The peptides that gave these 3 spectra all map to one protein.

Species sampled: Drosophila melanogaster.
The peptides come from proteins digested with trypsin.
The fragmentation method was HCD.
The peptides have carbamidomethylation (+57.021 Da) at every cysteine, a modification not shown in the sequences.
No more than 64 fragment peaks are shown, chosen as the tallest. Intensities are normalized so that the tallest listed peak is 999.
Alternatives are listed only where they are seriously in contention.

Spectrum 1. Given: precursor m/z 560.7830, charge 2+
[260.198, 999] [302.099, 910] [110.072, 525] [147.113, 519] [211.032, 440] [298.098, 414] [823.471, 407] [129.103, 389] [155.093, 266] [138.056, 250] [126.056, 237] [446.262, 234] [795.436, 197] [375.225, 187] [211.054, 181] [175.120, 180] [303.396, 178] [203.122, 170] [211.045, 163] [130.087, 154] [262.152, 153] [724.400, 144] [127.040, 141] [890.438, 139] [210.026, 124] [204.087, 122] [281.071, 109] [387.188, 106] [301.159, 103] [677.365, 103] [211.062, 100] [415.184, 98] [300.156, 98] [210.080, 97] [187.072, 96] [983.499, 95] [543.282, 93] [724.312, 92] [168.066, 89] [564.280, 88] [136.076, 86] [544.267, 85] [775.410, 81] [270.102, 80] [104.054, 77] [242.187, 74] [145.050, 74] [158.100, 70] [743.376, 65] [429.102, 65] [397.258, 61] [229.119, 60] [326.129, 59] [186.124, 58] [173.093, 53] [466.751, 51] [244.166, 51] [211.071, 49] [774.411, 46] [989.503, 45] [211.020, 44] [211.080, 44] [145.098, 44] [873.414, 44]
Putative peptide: HCPITDHLK
Match confidence: 99%
Peak identities:
110.072,immonium H
129.103,y1-H2O
130.087,y1-NH3
147.113,y1
242.187,y2-H2O
260.198,y2
270.102,a2
298.098,b2
397.258,y3
564.280,int PITDH
677.365,int PITDHL
724.312,b6
823.471,y7
983.499,y8

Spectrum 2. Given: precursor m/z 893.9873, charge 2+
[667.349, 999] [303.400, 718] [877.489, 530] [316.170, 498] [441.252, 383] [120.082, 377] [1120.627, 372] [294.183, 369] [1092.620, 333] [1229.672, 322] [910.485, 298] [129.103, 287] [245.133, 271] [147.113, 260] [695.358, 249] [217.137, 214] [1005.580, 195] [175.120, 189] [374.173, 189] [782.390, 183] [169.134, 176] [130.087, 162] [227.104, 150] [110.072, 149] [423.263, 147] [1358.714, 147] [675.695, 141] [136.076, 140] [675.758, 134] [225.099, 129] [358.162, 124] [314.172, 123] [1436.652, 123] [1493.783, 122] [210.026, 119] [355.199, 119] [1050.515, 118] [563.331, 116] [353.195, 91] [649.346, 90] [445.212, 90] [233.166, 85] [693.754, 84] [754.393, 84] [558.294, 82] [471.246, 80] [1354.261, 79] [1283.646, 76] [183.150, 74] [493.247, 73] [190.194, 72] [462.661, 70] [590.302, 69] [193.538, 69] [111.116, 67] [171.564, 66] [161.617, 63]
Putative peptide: LMALEHSKPIPEFFK
Match confidence: 99%
Peak identities:
110.072,immonium H
120.082,immonium F
129.103,y1-H2O
130.087,y1-NH3
147.113,y1
217.137,a2
225.099,int HS
227.104,int PE
245.133,b2
294.183,y2
314.172,int ALE
316.170,b3
353.195,int HSK
374.173,int PEF
441.252,y3
445.212,int MALE
558.294,b5
667.349,y5
695.358,b6
754.393,a7
782.390,b7
877.489,y7
910.485,b8
1005.580,y8
1092.620,y9
1120.627,b10
1229.672,y10
1358.714,y11
1493.783,b13

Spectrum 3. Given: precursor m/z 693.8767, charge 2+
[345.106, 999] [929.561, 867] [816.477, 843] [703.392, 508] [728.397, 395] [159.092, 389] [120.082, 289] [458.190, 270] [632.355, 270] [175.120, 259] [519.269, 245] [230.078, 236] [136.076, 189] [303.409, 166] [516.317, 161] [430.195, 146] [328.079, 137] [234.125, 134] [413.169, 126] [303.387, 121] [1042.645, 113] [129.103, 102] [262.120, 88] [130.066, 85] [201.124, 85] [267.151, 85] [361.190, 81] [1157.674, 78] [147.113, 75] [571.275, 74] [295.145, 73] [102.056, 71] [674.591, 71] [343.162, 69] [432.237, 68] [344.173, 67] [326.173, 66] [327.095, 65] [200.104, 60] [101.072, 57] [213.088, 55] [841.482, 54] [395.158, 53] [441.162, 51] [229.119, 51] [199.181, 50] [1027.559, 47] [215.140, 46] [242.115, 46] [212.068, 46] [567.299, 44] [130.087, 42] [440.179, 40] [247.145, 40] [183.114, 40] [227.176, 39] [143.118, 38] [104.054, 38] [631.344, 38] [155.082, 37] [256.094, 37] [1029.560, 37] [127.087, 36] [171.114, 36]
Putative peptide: DNDIILAISAWR
Match confidence: 99%
Peak identities:
159.092,immonium W
175.120,y1
183.114,int IS-H2O
199.181,int II-CO
201.124,int IS
212.068,b2-H2O
227.176,int II
229.119,int DI
230.078,b2
327.095,b3-H2O
328.079,b3-NH3
343.162,int NDI
344.173,y2-NH3
345.106,b3
430.195,a4
432.237,y3
440.179,b4-H2O
441.162,b4-NH3
458.190,b4
519.269,y4
571.275,b5
632.355,y5
703.392,y6
816.477,y7
929.561,y8
1042.645,y9
1157.674,y10

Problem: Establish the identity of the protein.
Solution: Carnitine O-Acetyl-Transferase, isoform A (CRAT, Q9VI16).

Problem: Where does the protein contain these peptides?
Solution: LMALEHSKPIPEFFK (558-572), DNDIILAISAWR (615-626), HCPITDHLK (627-635).

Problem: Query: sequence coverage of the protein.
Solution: A total of 36 of 662 residues (5%).